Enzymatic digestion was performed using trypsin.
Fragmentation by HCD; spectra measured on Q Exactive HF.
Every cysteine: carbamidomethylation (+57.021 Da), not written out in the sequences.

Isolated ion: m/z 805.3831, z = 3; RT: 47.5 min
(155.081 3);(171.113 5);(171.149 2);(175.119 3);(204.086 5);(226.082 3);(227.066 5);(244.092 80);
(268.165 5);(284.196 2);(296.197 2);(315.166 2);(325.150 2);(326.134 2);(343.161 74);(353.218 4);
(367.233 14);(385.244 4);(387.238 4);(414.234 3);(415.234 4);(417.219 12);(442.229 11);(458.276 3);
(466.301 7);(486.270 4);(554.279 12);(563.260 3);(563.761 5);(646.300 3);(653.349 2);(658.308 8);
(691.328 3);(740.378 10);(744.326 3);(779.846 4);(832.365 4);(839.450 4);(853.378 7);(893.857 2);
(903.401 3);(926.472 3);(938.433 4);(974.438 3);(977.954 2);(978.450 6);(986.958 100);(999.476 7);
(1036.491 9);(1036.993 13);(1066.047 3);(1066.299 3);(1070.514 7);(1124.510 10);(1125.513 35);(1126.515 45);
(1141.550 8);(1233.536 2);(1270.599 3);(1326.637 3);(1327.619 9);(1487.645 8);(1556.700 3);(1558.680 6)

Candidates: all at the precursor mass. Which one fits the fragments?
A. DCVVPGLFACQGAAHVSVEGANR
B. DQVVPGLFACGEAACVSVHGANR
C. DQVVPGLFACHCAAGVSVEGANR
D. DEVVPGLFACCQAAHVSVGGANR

B, i.e. DQVVPGLFACGEAACVSVHGANR. A count of matched b and y ions gives 3 for A, 22 for B, 15 for C and 4 for D.

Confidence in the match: confident
Fragment annotation:
m/z 175.12: y1
m/z 417.22: y4
m/z 554.28: y5
m/z 653.35: y6
m/z 740.38: y7
m/z 839.45: y8
m/z 999.48: y9
m/z 1070.51: y10
m/z 1141.55: y11
m/z 1270.60: y12
m/z 1327.62: y13
m/z 1487.65: y14
m/z 744.33: y14++
m/z 1558.68: y15
m/z 779.85: y15++
m/z 853.38: y16++
m/z 938.43: y18++
m/z 986.96: y19++
m/z 1036.49: y20++
m/z 691.33: y20+++
m/z 244.09: b2
m/z 343.16: b3
m/z 442.23: b4
m/z 977.95: y19-H2O++
m/z 978.45: y19-NH3++
m/z 226.08: b2-H2O
m/z 227.07: b2-NH3
m/z 325.15: b3-H2O
m/z 326.13: b3-NH3
m/z 315.17: a3
m/z 414.23: a4
m/z 155.08: int PG
m/z 171.11: int GL
m/z 268.17: int PGL
m/z 296.20: int VVP
m/z 353.22: int VVPG
m/z 367.23: int VPGL
m/z 415.23: int PGLF
m/z 486.27: int PGLFA
m/z 646.30: int PGLFAC
m/z 1036.99: y20++ 13C